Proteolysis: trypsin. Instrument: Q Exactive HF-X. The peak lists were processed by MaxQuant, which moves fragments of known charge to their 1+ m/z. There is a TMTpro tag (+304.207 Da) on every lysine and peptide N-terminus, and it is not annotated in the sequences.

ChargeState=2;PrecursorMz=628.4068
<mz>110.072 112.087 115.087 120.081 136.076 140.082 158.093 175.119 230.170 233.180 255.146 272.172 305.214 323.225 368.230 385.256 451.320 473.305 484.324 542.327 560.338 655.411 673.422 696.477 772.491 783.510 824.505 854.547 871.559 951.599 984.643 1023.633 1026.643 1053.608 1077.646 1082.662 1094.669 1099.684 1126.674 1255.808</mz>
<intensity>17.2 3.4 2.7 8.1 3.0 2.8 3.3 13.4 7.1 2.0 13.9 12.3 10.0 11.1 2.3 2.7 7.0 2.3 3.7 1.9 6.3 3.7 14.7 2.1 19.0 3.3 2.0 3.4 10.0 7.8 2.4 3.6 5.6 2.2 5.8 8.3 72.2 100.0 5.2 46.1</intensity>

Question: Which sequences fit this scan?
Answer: {"PASLVVLPR": "high, 99%"}

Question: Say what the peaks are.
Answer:
mz,ion
175.119,y1
272.172,y2
385.256,y3
484.324,y4
696.477,y6
783.510,y7
854.547,y8
473.305,b2
560.338,b3
673.422,b4
772.491,b5
871.559,b6
984.643,b7
158.093,y1-17
255.146,y2-17
368.230,y3-17
542.327,b3-18
655.411,b4-18
1255.808,p
112.087,imm(R-17)
305.214,intact tag

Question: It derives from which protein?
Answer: D-glutamate cyclase, mitochondrial (DGLUCY, Q7Z3D6), residues 38 to 46.

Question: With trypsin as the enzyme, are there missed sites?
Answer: No missed sites.

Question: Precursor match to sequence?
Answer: Computed m/z 628.4065, giving +0.5 ppm error.

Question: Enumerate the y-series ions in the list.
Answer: y1, y2, y3, y4, y6, y7 and y8.